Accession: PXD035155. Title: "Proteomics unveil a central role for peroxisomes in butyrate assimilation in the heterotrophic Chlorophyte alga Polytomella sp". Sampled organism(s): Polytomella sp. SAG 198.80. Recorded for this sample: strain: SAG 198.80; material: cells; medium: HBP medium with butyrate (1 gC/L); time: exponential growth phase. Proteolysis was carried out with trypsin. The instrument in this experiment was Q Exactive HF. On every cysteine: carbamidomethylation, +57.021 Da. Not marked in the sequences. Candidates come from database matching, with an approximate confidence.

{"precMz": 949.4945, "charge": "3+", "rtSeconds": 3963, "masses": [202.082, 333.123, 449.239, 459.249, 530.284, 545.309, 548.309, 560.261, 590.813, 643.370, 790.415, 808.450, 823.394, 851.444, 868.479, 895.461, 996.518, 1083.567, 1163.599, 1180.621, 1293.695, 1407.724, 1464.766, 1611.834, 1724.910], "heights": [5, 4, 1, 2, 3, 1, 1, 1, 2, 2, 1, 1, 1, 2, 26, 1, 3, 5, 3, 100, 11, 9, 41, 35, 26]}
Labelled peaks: y10 = 1180.621; y13 = 1464.766; y14 = 1611.834; y7 = 868.479; y15 = 1724.910; y11 = 1293.695; y9 = 1083.567; b2 = 202.082; b3 = 333.123; y10-NH3 = 1163.599; y4 = 530.284; y5 = 643.370; y10++ = 590.813; y3 = 459.249; y7-NH3 = 851.444; internal TAYL = 449.239
Best match: SNMLETAYLVLFGNLPSQPQLAHFR (prob. 0.99)
Mods: none
Chemical formula: C130H200N34O36S
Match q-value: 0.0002
Neutral mass: 2845.462 Da
Stretches of unproven order: S1-N2, L4-V10, G13-N14, S17-Q18, P19-Q20, H23-R25